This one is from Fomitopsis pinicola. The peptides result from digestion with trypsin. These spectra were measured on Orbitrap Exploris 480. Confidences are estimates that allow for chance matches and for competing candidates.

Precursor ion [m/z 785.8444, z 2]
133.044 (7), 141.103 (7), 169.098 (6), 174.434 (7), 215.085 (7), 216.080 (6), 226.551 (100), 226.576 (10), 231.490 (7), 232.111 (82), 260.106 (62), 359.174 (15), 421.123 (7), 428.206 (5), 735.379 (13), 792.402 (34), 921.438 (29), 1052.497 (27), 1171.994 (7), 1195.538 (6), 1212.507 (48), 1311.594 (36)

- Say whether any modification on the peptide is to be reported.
  Yes, as follows: carbamidomethylation on C1 and carbamidomethylation on C4.

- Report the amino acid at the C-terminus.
  The residue is arginine (R).

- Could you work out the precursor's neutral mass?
  Multiplying (m/z − 1.00728) by 2 gives a neutral mass of 1569.674 Da.

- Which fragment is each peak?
  a1+	133.04
a2+	232.11
b2+	260.11
b3+	359.17
int. C(cam)ME	421.12
y6+	735.38
y7+	792.40
y8+	921.44
y9+	1052.50
y10+	1212.51
y11+	1311.59

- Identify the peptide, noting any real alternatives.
  C(cam)VVC(cam)MEGPQFSTR (confident, 99%)

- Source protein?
  S-methyl-5'-thioadenosine phosphorylase (FOMPIDRAFT_1163698, S8E3Q6, Fomitopsis schrenkii), residues 174 to 186.